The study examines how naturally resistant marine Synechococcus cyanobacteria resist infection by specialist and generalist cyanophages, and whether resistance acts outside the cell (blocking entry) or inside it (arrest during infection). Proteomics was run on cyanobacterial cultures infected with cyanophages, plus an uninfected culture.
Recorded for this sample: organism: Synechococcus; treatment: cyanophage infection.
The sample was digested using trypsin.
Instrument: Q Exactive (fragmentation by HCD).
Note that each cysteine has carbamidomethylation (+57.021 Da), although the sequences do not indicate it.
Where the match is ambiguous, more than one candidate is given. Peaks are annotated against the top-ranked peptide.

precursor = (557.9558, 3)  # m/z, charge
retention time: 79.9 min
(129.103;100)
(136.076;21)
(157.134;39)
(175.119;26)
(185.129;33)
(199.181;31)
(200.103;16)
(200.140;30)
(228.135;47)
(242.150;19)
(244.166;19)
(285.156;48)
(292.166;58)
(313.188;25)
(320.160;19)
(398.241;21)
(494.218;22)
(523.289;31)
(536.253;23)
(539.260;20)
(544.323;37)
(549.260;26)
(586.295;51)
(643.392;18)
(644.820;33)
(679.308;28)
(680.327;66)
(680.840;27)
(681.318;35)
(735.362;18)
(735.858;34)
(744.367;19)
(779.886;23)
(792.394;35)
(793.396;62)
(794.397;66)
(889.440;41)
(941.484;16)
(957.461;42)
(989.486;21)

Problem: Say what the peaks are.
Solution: 244.166 is y2 +PK, 544.323 is y5 +SGR, 643.392 is y6 +V, 989.486 is y9 +GCE, 644.820 is y12²⁺ +GLE, 744.367 is y14²⁺ +QA, 779.886 is y15²⁺ +A, 185.129 is b2 +LA, 313.188 is b3 +Q, 129.103 is y1-H2O, 735.362 is y14-H2O²⁺, 735.858 is y14-NH3²⁺, 157.134 is a2, 242.150 is AGL internal

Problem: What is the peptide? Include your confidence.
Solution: LAQAGLEGCEVSGRPK
Confidence: 0.99
Runners-up: none